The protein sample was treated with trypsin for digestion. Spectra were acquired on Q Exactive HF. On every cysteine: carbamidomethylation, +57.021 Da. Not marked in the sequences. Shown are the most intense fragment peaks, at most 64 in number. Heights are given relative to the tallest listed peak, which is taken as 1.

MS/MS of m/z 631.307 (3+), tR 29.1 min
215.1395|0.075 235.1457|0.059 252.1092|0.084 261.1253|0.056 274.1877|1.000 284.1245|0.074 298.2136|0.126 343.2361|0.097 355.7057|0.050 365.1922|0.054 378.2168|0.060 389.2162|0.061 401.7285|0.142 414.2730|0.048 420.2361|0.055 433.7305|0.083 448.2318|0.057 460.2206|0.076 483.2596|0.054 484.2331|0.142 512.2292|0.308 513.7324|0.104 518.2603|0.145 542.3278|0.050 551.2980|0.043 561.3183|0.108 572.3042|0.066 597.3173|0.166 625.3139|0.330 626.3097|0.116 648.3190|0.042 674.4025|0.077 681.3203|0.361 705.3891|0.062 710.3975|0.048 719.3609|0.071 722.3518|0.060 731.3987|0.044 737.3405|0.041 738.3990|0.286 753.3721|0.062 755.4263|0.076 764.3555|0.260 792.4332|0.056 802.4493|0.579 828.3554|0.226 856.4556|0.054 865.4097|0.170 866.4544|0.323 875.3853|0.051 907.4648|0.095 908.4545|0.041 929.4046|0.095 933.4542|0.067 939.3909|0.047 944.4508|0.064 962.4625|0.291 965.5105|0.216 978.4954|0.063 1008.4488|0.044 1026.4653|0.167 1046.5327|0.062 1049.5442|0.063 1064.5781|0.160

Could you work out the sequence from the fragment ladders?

With m/z 631.307 and charge 3+, the precursor has a neutral mass of 1890.899 Da.

y series, C-terminal end first, starting from the mass of water plus a proton (19.018):
y2 274.1877: +255.1699 = a gap, perhaps R + V
y3 389.2162: +115.0285 = D
y4 518.2603: +129.0441 = E
y5 681.3203: +163.0600 = Y
y6 828.3554: +147.0351 = M(+15.99)
y7 929.4046: +101.0492 = T
y8 1026.4653: +97.0607 = P
Remaining mass between the last y ion and MH+: 865.44 = a gap of unknown composition

From the N-terminus, the b series, with one proton (1.007) as its origin:
b2 261.1253: +260.1180 = a gap, perhaps L/I + M(+15.99), or P + Y
b4 512.2292: +251.1039 = a gap, perhaps H + N
b5 625.3139: +113.0847 = L/I
b6 738.3990: +113.0851 = L/I
b7 866.4544: +128.0554 = Q

Result: [gap 260.1180][gap 251.1039]LLQPTM[Oxidation]YED[gap 255.1699], incomplete where a mass is shown. Leu and Ile weigh the same, so both are written L.

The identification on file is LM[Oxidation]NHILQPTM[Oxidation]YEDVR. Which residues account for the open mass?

Gap 260.1180 -> LM[Oxidation] (260.119)
Gap 251.1039 -> NH (251.102)
Gap 255.1699 -> VR (255.170)
The whole peptide comes to 1890.897 Da, against 1890.899 measured.

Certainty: firm
What each peak is: 252.1092 -> internal-NH, 261.1253 -> b2, 274.1877 -> y2, 365.1922 -> internal-NHI, 389.2162 -> y3, 433.7305 -> b7^2, 448.2318 -> b4-64, 484.2331 -> a4, 512.2292 -> b4, 513.7324 -> y8^2, 518.2603 -> y4, 561.3183 -> b5-64, 597.3173 -> a5, 625.3139 -> b5, 674.4025 -> b6-64, 681.3203 -> y5, 710.3975 -> a6, 738.3990 -> b6, 764.3555 -> y6-64, 828.3554 -> y6, 865.4097 -> y7-64, 866.4544 -> b7, 929.4046 -> y7, 962.4625 -> y8-64, 1008.4488 -> y8-18, 1026.4653 -> y8